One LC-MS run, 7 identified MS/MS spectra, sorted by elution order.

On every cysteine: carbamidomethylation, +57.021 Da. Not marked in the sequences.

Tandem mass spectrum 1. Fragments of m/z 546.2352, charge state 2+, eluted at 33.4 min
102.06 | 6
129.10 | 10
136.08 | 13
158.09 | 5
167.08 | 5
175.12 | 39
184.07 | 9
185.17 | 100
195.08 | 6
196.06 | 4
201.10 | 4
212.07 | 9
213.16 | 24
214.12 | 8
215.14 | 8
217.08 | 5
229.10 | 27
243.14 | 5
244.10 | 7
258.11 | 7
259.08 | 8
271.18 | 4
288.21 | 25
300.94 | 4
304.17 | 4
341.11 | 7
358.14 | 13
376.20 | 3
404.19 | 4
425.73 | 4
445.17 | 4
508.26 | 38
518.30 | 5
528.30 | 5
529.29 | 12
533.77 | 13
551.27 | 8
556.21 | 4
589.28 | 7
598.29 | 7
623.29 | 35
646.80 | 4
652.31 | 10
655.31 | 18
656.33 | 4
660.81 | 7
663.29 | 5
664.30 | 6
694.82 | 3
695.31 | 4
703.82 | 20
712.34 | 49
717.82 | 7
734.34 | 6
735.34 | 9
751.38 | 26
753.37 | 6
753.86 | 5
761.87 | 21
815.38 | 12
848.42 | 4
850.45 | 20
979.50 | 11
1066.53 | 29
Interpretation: EM[Oxidation]YTFNDR - high
Molecular formula: C46H66N12O17S
Share of listed intensity explained: 13%
From protein: Histidine--tRNA ligase (hisS, A0A1D2L7L8)
Location: 64-71
Fragment assignments: 102.06 -> a1+, 136.08 -> imm. Y, 158.09 -> y1-NH3+, 175.12 -> y1+, 259.08 -> b2-H2O+, 404.19 -> y3+, 551.27 -> y4+, 652.31 -> y5+, 815.38 -> y6+
Probably mixed in: IVNNESEVKDGFER (3+), giving 213.16 -> b2+, 304.17 -> y2+, 508.26 -> y4+, 623.29 -> y5+, 751.38 -> y6+, 850.45 -> y7+, 979.50 -> y8+, 1066.53 -> y9+

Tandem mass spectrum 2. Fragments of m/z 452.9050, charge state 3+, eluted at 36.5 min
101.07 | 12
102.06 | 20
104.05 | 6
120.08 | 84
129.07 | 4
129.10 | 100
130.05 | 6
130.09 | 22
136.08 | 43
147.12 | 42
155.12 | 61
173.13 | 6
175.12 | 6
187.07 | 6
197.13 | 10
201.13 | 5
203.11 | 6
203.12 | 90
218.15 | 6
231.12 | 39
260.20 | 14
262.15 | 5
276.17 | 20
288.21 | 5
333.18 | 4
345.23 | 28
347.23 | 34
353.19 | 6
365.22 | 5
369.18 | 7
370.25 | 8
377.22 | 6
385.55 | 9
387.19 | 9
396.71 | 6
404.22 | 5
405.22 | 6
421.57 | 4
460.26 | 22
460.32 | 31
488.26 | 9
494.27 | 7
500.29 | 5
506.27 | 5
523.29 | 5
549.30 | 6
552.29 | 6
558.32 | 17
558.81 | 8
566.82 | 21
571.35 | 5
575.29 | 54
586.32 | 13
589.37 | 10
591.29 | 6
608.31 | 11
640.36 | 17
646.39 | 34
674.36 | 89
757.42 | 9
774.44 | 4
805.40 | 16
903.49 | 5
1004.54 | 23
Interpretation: KAGITDYNEFAK - very high
Molecular formula: C61H93N15O20
Share of listed intensity explained: 32%
Fragment assignments: 102.06 -> imm. E, 120.08 -> imm. F, 129.10 -> y1-H2O+, 130.09 -> y1-NH3+, 136.08 -> imm. Y, 147.12 -> y1+, 201.13 -> y2-NH3+, 218.15 -> y2+, 365.22 -> y3+, 370.25 -> b4+, 387.19 -> int. GITD, 494.27 -> y4+, 586.32 -> b6+, 591.29 -> y5-NH3+, 608.31 -> y5+

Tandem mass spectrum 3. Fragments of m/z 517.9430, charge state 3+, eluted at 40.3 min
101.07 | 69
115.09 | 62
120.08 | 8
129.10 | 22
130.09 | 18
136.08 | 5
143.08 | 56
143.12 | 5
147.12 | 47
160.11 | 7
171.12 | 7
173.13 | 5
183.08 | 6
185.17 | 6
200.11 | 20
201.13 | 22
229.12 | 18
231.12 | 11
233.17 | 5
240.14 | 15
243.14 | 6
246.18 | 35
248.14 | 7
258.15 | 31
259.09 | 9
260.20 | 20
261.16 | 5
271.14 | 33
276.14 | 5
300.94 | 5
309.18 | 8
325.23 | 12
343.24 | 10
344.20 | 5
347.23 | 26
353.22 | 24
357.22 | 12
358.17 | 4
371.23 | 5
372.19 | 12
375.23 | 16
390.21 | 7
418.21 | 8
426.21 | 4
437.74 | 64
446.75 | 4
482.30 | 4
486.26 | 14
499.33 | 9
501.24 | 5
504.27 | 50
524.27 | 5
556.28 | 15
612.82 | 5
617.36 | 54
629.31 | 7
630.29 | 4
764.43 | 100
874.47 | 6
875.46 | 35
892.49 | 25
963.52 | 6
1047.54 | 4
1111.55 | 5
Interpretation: VEVLPYHTM[Oxidation]GVYK - high
Molecular formula: C72H110N16O20S
Share of listed intensity explained: 15%
From protein: Pyruvate formate-lyase-activating enzyme (pflA, A0A1D2L398)
Location: 203-215
Fragment assignments: 129.10 -> y1-H2O+, 130.09 -> y1-NH3+, 136.08 -> imm. Y, 147.12 -> y1+, 201.13 -> a2+, 229.12 -> b2+, 426.21 -> y7++, 524.27 -> y9-CH4SO++, 556.28 -> y9++, 612.82 -> y10++, 1047.54 -> y9-CH4SO+, 1111.55 -> y9+
Probably mixed in: AAQFIEEVK (2+), giving 143.08 -> b2+, 246.18 -> y2+, 271.14 -> b3+, 375.23 -> y3+, 418.21 -> b4+, 504.27 -> y4+, 617.36 -> y5+, 764.43 -> y6+, 892.49 -> y7+, 963.52 -> y8+

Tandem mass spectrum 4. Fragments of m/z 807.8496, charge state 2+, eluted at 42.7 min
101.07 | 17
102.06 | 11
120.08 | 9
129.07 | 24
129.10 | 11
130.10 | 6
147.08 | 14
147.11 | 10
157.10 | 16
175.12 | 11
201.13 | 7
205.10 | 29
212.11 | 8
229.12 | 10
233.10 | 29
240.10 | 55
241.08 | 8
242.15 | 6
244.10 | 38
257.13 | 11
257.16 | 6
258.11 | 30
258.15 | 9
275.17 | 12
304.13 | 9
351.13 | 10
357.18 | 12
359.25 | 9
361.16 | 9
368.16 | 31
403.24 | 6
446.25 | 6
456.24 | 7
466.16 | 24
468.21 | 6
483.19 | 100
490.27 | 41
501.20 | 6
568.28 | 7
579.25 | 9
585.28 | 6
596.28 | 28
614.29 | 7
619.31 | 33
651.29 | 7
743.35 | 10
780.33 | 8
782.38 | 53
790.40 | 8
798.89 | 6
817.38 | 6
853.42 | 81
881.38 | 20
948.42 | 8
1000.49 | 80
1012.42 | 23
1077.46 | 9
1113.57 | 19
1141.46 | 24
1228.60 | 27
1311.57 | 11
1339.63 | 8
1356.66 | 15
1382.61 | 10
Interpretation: TMAGLEMTEEM[Oxidation]AER - high
Molecular formula: C63H107N17O26S3
Share of listed intensity explained: 20%
From protein: Fe-S cluster assembly ATPase SufC (sufC, A0A291KH10)
Location: 129-142
Fragment assignments: 102.06 -> imm. E, 175.12 -> y1+, 205.10 -> a2+, 233.10 -> b2+, 304.13 -> b3+, 361.16 -> b4+, 456.24 -> b5-H2O+, 585.28 -> b6-H2O+, 651.29 -> y5+, 780.33 -> y6+, 817.38 -> y7-CH4SO+, 881.38 -> y7+, 948.42 -> y8-CH4SO+, 1012.42 -> y8+, 1077.46 -> y9-CH4SO+, 1141.46 -> y9+, 1311.57 -> y11+, 1382.61 -> y12+
Probably mixed in: EQQDLFAYESQQK (2+), giving 147.11 -> y1+, 258.11 -> b2+, 275.17 -> y2+, 403.24 -> y3+, 490.27 -> y4+, 501.20 -> b4+, 614.29 -> b5+, 619.31 -> y5+, 782.38 -> y6+, 853.42 -> y7+, 1000.49 -> y8+, 1113.57 -> y9+, 1228.60 -> y10+, 1356.66 -> y11+

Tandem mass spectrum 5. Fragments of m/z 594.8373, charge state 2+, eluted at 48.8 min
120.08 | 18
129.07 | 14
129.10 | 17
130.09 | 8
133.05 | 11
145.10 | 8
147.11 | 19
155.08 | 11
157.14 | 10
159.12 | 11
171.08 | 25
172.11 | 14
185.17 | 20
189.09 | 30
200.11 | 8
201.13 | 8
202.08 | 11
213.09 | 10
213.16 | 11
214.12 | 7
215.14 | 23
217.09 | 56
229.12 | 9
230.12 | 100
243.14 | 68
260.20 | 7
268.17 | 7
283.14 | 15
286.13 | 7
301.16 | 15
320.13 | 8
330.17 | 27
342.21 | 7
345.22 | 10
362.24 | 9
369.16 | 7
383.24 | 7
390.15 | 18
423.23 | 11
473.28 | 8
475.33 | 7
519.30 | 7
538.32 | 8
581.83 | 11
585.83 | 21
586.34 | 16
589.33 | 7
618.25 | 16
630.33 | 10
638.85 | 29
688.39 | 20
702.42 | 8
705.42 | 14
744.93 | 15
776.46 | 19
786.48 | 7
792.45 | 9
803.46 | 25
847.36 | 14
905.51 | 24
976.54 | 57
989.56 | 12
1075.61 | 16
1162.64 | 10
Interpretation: QASVTIDDVLK - high
Molecular formula: C51H89N13O19
Share of listed intensity explained: 14%
From protein: LysR family transcriptional regulator (BTBSAS_20167, A0A1D2KZ27)
Location: 176-186
Fragment assignments: 129.10 -> y1-H2O+, 130.09 -> y1-NH3+, 147.11 -> y1+, 172.11 -> a2+, 200.11 -> b2+, 260.20 -> y2+, 585.83 -> precursor-H2O++, 589.33 -> y5+, 702.42 -> y6+, 803.46 -> y7+, 989.56 -> y9+

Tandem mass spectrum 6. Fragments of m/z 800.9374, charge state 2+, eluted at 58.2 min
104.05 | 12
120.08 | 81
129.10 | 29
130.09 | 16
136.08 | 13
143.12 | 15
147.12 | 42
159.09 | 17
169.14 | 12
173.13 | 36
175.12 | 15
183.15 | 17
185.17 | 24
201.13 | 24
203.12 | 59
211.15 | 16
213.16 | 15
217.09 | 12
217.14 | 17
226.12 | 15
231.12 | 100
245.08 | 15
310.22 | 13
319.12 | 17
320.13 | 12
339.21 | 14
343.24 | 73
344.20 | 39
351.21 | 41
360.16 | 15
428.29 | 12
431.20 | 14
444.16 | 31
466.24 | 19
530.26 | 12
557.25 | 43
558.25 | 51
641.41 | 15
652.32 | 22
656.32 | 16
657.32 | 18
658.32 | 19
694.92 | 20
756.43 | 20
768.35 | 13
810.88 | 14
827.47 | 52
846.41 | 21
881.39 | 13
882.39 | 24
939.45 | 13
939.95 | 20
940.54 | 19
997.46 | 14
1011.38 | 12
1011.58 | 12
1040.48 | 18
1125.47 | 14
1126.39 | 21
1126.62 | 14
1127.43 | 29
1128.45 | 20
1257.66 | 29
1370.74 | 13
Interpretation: MVIMDAIADANIPVK - very high
Molecular formula: C70H121N17O21S2
Share of listed intensity explained: 39%
From protein: D-alanine aminotransferase (dat, A0A1D2L7U6)
Location: 207-221
Fragment assignments: 104.05 -> imm. M, 129.10 -> y1-H2O+, 130.09 -> y1-NH3+, 147.12 -> y1+, 203.12 -> a2+, 231.12 -> b2+, 310.22 -> int. IPV, 343.24 -> y3+, 344.20 -> b3+, 360.16 -> int. IMD, 431.20 -> int. IMDA, 641.41 -> y6+, 756.43 -> y7+, 827.47 -> y8+, 940.54 -> y9+, 1011.58 -> y10+, 1126.62 -> y11+, 1257.66 -> y12+, 1370.74 -> y13+

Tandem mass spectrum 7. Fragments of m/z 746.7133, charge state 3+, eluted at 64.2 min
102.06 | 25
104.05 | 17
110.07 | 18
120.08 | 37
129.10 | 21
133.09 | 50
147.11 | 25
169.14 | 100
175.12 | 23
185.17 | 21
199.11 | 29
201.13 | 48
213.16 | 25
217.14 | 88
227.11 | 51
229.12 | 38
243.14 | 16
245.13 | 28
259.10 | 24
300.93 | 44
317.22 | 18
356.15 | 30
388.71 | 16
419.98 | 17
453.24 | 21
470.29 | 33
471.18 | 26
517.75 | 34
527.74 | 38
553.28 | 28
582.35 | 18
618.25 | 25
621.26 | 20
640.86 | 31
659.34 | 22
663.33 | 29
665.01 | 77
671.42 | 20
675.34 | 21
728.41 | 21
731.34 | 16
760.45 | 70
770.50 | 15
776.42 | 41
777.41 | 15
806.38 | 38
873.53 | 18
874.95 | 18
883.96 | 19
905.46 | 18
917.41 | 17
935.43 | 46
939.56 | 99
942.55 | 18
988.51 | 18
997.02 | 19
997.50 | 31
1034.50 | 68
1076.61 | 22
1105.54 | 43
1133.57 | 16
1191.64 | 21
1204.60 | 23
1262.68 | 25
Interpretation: HIEPWIEEAVVEMENDGIK - high
Molecular formula: C99H152N24O33S
Share of listed intensity explained: 29%
From protein: Coproporphyrin III ferrochelatase (hemH, A0A2X0R689)
Location: 86-104
Fragment assignments: 102.06 -> imm. E, 104.05 -> imm. M, 110.07 -> imm. H, 129.10 -> y1-H2O+, 147.11 -> y1+, 317.22 -> y3+, 388.71 -> b6++, 453.24 -> b7++, 517.75 -> b8++, 553.28 -> b9++, 663.33 -> b5+, 675.34 -> y6+, 776.42 -> b6+, 806.38 -> y7+, 905.46 -> b7+, 917.41 -> y8-H2O+, 935.43 -> y8+, 1034.50 -> b8+, 1105.54 -> b9+, 1133.57 -> y10+, 1204.60 -> b10+

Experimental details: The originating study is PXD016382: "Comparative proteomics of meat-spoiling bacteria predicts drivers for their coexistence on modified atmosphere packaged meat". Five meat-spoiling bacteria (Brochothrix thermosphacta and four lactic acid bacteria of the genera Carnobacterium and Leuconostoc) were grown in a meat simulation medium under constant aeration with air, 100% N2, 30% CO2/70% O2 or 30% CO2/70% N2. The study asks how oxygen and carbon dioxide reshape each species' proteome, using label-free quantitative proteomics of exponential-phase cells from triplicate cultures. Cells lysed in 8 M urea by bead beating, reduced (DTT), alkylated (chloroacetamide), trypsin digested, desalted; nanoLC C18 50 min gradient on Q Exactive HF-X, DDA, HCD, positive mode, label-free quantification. Protease: trypsin. Recorded with HCD fragmentation (instrument: Q Exactive HF-X).